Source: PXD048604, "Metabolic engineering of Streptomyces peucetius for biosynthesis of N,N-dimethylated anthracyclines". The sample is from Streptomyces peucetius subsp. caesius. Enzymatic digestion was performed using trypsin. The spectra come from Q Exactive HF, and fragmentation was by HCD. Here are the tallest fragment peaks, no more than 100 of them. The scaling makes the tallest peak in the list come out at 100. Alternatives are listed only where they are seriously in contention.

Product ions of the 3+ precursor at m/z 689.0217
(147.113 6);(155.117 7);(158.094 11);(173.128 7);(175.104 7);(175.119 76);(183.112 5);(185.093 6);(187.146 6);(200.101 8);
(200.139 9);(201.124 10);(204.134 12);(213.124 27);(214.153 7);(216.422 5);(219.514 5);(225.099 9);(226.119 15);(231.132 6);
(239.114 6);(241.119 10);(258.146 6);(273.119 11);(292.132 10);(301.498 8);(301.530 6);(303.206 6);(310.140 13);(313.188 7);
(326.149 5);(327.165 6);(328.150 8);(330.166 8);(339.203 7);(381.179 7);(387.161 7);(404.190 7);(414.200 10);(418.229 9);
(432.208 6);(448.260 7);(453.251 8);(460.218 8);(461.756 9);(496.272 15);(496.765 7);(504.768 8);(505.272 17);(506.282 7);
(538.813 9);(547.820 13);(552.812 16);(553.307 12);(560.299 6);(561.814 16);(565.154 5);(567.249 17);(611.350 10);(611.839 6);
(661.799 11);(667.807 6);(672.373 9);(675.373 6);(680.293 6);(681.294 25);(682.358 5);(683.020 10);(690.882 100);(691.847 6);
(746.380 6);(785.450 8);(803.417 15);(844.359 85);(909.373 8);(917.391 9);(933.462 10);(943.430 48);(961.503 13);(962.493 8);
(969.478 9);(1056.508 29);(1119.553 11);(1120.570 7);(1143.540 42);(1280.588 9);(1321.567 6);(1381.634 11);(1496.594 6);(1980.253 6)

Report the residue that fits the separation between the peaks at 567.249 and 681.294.
The gap amounts to 114.045; the matching residue is asparagine (N) at residue mass 114.043.

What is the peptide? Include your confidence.
1. KAKEQVTHSLVYNYNDR	0.99

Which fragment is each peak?
158.094: y1-NH3 | 173.128: internal VT-CO | 175.119: y1 | 183.112: b2-NH3 | 200.139: b2 | 201.124: internal VT | 225.099: internal HS | 239.114: internal TH | 258.146: internal KE | 273.119: y2-NH3 | 387.161: y3-NH3 | 404.190: y3 | 453.251: b8-NH3 2+ | 461.756: b8 2+ | 496.272: b9-H2O 2+ | 496.765: b9-NH3 2+ | 505.272: b9 2+ | 552.812: b10-H2O 2+ | 553.307: b10-NH3 2+ | 561.814: b10 2+ | 567.249: y4 | 611.350: b11 2+ | 681.294: y5 | 683.020: parent-H2O 3+ | 785.450: b7 | 844.359: y6 | 933.462: y15 2+ | 943.430: y7 | 1056.508: y8 | 1143.540: y9 | 1280.588: y10 | 1381.634: y11

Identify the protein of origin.
Large ribosomal subunit protein bL20 (rplT, A0ABY6I2H7), residues 34 to 50.